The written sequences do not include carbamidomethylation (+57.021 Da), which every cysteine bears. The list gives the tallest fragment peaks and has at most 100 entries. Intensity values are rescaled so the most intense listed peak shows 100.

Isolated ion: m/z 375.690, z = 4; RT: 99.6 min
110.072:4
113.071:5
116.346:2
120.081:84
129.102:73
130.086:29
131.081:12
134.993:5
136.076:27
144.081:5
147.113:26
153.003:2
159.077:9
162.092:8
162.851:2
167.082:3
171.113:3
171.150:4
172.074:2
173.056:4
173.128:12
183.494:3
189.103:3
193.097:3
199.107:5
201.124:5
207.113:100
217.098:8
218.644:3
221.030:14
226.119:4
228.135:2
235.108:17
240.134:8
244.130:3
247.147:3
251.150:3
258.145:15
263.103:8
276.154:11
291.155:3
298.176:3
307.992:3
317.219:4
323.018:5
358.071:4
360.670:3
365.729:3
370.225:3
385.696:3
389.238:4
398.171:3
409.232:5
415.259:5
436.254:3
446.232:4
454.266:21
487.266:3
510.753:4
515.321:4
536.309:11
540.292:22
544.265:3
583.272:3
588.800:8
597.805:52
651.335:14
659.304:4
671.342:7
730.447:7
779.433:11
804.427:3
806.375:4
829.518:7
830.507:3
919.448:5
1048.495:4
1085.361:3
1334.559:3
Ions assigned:
m/z 147.113: y1
m/z 276.154: y2
m/z 389.238: y3
m/z 536.309: y4
m/z 651.335: y5
m/z 779.433: y6
m/z 454.266: y7++
m/z 540.292: y9++
m/z 597.805: y10++
m/z 671.342: y11++
m/z 159.077: b2
m/z 129.102: y1-H2O
m/z 130.086: y1-NH3
m/z 258.145: y2-H2O
m/z 588.800: y10-H2O++
m/z 131.081: a2
m/z 173.056: int. DG
m/z 207.113: int. SF-CO
m/z 217.098: int. SF-H2O
m/z 235.108: int. SF
m/z 244.130: int. DK
m/z 263.103: int. FD
m/z 120.081: F immonium
Best candidate: ASFDGDKKDFLEK (prob. 99%)
Chemical formula: C67H102N16O23
Intensity explained: 68%
Backbone bonds with an ion: 10 of 12
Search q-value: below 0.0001
Source protein: 6-phosphogluconate dehydrogenase, decarboxylating (gnd, Q931R3)
Order not shown by the fragments: A1-S2, G5-D6

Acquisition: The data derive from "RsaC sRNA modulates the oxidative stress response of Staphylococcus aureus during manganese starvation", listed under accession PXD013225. Derived from Staphylococcus aureus. The study examines how the atypical small RNA RsaC of Staphylococcus aureus controls the oxidative stress response, manganese import and nutritional immunity. Label-free proteomics compared cytoplasmic proteins of tested strains grown for 6 h in BHI or in manganese-depleted (chelex-treated) BHI with or without added MnCl2. Cytoplasmic protein extracts from cells grown 6 h, trypsin digestion, label-free spectral count nanoLC-MS/MS (TripleTOF 5600 or Q Exactive), in triplicate. Conditions of this sample: material: cytoplasmic proteins; method: label-free nanoLC-MS/MS. Digest: trypsin.